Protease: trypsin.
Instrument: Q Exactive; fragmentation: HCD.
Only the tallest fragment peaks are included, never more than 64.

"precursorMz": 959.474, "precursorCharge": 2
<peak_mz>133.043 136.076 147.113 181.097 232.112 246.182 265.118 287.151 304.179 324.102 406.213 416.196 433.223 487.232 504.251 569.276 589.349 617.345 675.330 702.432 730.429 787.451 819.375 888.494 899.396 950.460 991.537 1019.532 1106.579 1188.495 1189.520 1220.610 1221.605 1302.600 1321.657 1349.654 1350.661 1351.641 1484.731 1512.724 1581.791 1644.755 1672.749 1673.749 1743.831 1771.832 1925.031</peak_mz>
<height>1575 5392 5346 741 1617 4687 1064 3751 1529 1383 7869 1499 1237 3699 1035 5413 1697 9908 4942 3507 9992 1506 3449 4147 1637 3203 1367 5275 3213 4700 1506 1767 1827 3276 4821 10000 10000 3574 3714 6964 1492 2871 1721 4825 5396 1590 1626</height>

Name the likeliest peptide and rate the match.
FREAIIGTMSNEYC(cam)VK
Probability correct: 99%

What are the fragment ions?
imm. C(cam) 133.04; imm. Y 136.08; y1 147.11; y2 246.18; b2-NH3 287.15; b2 304.18; int. YC(cam) 324.10; y3 406.21; b3-NH3 416.20; b3 433.22; b4-NH3 487.23; b4 504.25; y4 569.28; a5 589.35; b5 617.35; b12 2+ 675.33; a6 702.43; b6 730.43; b7 787.45; b8 888.49; y7 899.40; parent-H2O 2+ 950.46; a9 991.54; b9 1019.53; b10 1106.58; y10 1188.50; b11 1220.61; b11 isotope 1221.61; a12 1321.66; b12 1349.65; b12 isotope 1350.66; a13 1484.73; b13 1512.72; a14 1644.76; b14 1672.75; a15 1743.83; b15 1771.83